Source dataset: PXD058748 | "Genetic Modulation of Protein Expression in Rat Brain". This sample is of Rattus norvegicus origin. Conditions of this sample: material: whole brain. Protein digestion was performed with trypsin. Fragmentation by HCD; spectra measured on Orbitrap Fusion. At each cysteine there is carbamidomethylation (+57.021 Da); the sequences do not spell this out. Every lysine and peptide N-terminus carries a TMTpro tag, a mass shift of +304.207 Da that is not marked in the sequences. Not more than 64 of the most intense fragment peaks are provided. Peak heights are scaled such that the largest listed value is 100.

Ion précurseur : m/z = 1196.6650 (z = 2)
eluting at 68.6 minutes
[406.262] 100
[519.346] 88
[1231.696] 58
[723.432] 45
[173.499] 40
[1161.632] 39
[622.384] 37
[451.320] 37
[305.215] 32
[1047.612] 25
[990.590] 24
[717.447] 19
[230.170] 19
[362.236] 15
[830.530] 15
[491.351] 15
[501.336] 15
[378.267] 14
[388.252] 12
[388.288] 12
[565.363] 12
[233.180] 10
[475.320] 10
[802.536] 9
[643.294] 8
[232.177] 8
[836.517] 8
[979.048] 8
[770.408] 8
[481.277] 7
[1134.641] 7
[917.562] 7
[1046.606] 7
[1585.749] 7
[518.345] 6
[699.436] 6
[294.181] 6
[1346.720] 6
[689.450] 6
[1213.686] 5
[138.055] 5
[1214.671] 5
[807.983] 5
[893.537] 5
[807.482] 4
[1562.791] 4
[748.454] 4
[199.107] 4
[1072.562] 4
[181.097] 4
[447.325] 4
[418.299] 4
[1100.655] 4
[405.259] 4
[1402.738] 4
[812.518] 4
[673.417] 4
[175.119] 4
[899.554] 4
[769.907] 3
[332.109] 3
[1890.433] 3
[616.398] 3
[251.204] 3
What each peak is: y1+ +K (451.320), y2+ +N (565.363), y3+ +G (622.384), y4+ +T (723.432), y5+ +I (836.517), y6+ +G (893.537), y7+ +P (990.590), y8+ +G (1047.612), y9+ +S (1134.641), y10+ +P (1231.696), y11+ +D (1346.720), y13+ +SE (1562.791), b1+ +T (406.262), b2+ +L (519.346), b3+ +P (616.398), b4+ +T (717.447), b5+ +L (830.530), b6+ +S (917.562), b7+ +E (1046.606), b8+ +D (1161.632), b11+ +PSG (1402.738), y10-H2O+ (1213.686), y10-NH3+ (1214.671), b2-H2O+ (501.336), b4-H2O+ (699.436), b5-H2O+ (812.518), b6-H2O+ (899.554), a1+ (378.267), a2+ (491.351), a4+ (689.450), a5+ (802.536), int. PT-H2O (181.097), int. PT (199.107), int. SED (332.109), int. PTLSED (643.294), tag ion (305.215)
Best match: TLPTLSEDPSGPGITGNK
Est. probability: 99%
Modified residues: only the fixed ones | Monoisotopic mass: 2391.3143 Da | Explained intensity: 75% | Cleavages seen: 17 of 17 | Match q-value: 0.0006 | Organism: Rattus norvegicus | Precursor neutral mass: 2391.315 Da